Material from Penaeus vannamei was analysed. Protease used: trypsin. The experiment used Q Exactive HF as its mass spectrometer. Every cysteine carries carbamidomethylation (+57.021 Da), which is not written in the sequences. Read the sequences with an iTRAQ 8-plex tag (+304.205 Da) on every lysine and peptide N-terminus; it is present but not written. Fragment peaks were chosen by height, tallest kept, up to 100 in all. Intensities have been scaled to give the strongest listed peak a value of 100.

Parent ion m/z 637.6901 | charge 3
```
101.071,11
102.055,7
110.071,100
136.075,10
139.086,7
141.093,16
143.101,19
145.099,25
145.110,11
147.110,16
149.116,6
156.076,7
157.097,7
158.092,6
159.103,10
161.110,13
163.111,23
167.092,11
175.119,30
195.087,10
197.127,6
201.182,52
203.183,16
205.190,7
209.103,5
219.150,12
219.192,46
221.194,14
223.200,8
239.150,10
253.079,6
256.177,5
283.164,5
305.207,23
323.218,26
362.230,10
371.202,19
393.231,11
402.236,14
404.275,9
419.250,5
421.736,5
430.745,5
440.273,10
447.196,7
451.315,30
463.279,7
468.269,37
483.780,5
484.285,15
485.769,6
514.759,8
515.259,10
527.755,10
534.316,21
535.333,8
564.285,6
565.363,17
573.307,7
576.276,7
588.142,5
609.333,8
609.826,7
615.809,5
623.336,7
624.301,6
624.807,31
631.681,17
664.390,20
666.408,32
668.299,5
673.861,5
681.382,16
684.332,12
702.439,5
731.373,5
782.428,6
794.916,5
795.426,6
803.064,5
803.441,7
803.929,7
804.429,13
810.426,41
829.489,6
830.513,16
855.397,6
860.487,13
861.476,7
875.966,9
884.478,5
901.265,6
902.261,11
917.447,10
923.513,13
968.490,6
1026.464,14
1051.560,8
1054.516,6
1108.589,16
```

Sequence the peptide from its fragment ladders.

Given a precursor m/z of 637.6901 and a charge of 3+, the neutral mass equals 1910.048 Da.

For the y series, read from the C-terminus and start from water plus a proton (19.018):
y1 451.315: +432.297 = K(+304.21)
y2 565.363: +114.048 = N
y3 666.408: +101.045 = T
y5 860.487: +194.079 = a gap that may be G + H (this step gives no order)
The whole peptide (MH+) lies 1050.57 above the last y ion, matching an open gap

Beginning at a proton (1.007), read the b ions from the N-terminus:
b1 362.230: +361.223 = G with the terminal +304.21
b2 463.279: +101.049 = T
b3 534.316: +71.037 = A
b4 681.382: +147.066 = F
b5 810.426: +129.044 = E
b6 923.513: +113.087 = L/I
b7 1051.560: +128.047 = Q
b8 1108.589: +57.029 = G

The complement of y 666.408 lies 137.07 from b 1108.589: H

GTAFELQGHTNK, calculated mass 1910.047 Da, is the peptide that was matched. Caveat: nothing in these steps tells L from I.

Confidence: confident
Peak labels: 451.315 is y1, 565.363 is y2, 666.408 is y3, 402.236 is y4^2+, 860.487 is y5, 430.745 is y5^2+, 362.230 is b1, 463.279 is b2, 534.316 is b3, 681.382 is b4, 810.426 is b5, 923.513 is b6, 1051.560 is b7, 1108.589 is b8, 623.336 is b9^2+, 673.861 is b10^2+, 393.231 is y4-H2O^2+, 421.736 is y5-H2O^2+, 485.769 is y6-H2O^2+, 782.428 is a5, 631.681 is prec-H2O^3+, 101.071 is immonium Q, 102.055 is immonium E, 110.071 is immonium H